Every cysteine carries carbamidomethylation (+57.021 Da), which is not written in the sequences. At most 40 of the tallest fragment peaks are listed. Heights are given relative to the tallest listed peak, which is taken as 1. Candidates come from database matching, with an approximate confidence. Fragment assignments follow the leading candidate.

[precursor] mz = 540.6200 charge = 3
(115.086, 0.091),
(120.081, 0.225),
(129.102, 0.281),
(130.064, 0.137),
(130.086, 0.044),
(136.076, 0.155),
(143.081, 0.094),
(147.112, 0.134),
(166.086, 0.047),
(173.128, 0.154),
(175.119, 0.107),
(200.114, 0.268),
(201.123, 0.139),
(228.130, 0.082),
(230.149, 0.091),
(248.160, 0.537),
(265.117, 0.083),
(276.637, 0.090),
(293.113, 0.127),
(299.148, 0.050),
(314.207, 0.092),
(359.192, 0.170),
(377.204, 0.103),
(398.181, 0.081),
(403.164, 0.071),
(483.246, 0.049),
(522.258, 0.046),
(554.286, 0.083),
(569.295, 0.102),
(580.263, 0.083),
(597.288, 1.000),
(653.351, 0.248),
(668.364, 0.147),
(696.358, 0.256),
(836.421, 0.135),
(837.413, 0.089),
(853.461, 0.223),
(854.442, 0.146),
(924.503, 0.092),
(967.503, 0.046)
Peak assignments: 147.112 -> y1; 248.160 -> y2; 377.204 -> y3; 653.351 -> y5; 853.461 -> y7; 924.503 -> y8; 200.114 -> b1; 483.246 -> b3; 597.288 -> b4; 299.148 -> b4^2; 696.358 -> b5; 967.503 -> b8; 129.102 -> y1-18; 130.086 -> y1-17; 230.149 -> y2-18; 359.192 -> y3-18; 522.258 -> y4-18; 580.263 -> b4-17; 836.421 -> b7-18; 569.295 -> a4; 668.364 -> a5; 173.128 -> internal SL-28; 201.123 -> internal SL; 265.117 -> internal YE-28; 293.113 -> internal YE; 314.207 -> internal SLI; 398.181 -> internal PWN; 136.076 -> imm(Y)
Interpretation: [Carbamyl]-RPWNVASLIYETK
Conf.: high, 90%
Other candidates: none in contention
Mods: carbamylation on the N-terminus
Chemical formula: C74H114N20O21
Precursor mass error: -5.3 ppm
Bond coverage: 9 of 12
Protein match: Complement component C9 (C9, P02748)
Protein positions: 195-207
Protein's organism: Homo sapiens
Measured neutral mass: 1618.838 Da

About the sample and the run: Organism(s): Homo sapiens. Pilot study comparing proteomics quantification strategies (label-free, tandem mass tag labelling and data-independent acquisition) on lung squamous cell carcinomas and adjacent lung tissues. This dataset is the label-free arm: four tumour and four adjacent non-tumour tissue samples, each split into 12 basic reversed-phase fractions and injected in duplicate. Recorded for this sample: material: lung tissue; clinical group: lung squamous cell carcinoma tumor; method: label-free LC-MS/MS, Q Exactive, basic reversed-phase fractionation; fraction: bRPLC fraction 02. Peptides were produced with trypsin as the protease. Which fragmentation method? HCD.